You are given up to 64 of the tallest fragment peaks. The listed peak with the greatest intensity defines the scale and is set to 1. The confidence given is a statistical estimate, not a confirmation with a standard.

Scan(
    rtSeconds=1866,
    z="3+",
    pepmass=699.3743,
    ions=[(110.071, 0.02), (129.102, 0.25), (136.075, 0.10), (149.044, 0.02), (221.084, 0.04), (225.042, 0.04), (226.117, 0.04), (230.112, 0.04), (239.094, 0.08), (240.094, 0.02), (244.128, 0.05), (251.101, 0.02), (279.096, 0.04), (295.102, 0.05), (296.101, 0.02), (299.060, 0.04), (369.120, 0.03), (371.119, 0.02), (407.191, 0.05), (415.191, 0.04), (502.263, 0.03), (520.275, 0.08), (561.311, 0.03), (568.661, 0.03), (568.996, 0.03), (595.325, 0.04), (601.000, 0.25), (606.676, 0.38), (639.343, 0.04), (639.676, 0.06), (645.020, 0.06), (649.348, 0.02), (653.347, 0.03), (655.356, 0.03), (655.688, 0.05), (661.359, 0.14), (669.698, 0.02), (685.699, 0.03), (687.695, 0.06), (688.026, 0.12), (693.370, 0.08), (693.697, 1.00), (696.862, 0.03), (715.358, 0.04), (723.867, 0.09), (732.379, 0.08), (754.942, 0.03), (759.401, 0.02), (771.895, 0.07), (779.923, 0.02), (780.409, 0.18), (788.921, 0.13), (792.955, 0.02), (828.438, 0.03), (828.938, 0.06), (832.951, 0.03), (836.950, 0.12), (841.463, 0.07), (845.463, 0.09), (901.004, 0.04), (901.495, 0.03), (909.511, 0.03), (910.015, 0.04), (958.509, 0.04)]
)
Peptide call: YDKILAHSRIRGRDQGPN
Probability correct: 90%
Theoretical neutral mass: 2095.1035 Da
Mass error: -1.2 ppm
Intensity explained: 59%
Bonds covered: 8 of 17
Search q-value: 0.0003
Organism: Homo sapiens
Observed mass: 2095.101 Da
Explained peaks: 693.697 = precursor-NH3+++; 606.676 = y16+++; 780.409 = y14-NH3++; 788.921 = y14++; 836.950 = y15-NH3++; 136.075 = imm(Y); 845.463 = y15++; 723.867 = y13-NH3++; 693.370 = precursor-H2O+++; 520.275 = b4; 732.379 = y13++; 645.020 = y17+++; 407.191 = b3; 244.128 = internal-DK; 901.004 = y16-NH3++; 279.096 = b2; 415.191 = y4; 910.015 = y16++ iso1; 958.509 = y17-NH3++; 230.112 = y2; 696.862 = y12++; 502.263 = b4-H2O; 909.511 = y16++; 832.951 = b14-NH3++; 779.923 = y14-H2O++; 110.071 = imm(H); 251.101 = a2

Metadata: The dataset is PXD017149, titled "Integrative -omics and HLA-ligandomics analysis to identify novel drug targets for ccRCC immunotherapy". The sample was prepared from Homo sapiens. Conditions of this sample: material: tumor tissue; clinical group: clear cell renal cell carcinoma; extract: HLA class II peptides (Tü39 and L243 immunoprecipitation). The peptides were not produced by a protease digestion step. Peptides were fragmented with HCD and the spectra were recorded on LTQ Orbitrap.